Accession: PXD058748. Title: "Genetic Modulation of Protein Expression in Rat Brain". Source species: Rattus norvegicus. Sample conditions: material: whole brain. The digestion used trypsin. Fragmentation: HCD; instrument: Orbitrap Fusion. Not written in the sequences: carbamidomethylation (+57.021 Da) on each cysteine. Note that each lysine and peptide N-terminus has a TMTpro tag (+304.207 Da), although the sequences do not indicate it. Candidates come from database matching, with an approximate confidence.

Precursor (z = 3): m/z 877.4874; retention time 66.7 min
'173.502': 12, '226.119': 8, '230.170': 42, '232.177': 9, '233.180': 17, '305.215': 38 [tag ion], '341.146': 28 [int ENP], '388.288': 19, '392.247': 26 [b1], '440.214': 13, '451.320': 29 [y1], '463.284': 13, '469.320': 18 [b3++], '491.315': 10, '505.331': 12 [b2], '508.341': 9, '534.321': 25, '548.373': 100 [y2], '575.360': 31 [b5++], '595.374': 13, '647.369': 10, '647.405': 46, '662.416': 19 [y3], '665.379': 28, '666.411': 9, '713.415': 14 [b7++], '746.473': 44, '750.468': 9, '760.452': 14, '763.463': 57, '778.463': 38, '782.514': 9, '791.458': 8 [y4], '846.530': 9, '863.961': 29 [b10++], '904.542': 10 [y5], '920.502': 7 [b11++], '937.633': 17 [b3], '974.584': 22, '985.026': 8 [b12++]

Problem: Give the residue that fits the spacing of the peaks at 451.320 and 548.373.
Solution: The spacing of 97.053 matches proline (P), whose residue mass is 97.053.

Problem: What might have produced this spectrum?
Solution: SLKPDFEGEDLENPK (prob. 0.99)

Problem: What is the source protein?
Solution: Stonin-2 (Ston2, D4AB66), residues 876 to 890.

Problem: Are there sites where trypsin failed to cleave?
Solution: No, none.

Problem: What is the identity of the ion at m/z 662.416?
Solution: m/z 662.416 is assigned as y3, that is, the last 3 residues (NPK), charge 1+.

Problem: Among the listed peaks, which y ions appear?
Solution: y1, y2, y3, y4 and y5.